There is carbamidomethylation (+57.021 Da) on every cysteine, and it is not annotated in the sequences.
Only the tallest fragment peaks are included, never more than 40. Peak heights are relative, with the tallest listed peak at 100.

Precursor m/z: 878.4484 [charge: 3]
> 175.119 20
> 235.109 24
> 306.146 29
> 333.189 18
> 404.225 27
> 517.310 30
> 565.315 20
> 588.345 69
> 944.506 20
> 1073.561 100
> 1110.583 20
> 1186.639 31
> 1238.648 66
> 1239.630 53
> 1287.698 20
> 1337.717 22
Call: VFQDPLAGSCGTLTIEENLALAASR (high, 90%)
Modifications: only the fixed ones
Formula: C113H185N31O39S
Error: +2.5 ppm
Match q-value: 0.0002
Organism: Brucella abortus
Measured neutral mass: 2632.323 Da
Residues whose order the peaks leave open: V1-L13, E16-L19, A23-S24
Interpreted peaks: {"y1+": 175.12, "y3+": 333.19, "y4+": 404.23, "y5+": 517.31, "y6+": 588.35, "y10+": 1073.56, "y11+": 1186.64, "y12+": 1287.70}

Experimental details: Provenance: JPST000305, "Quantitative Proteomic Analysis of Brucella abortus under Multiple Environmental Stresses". Species of origin: Brucella abortus. Experimental condition: strain: 104-M; material: cells. Digestion of the proteins employed trypsin. These spectra were measured on Q Exactive.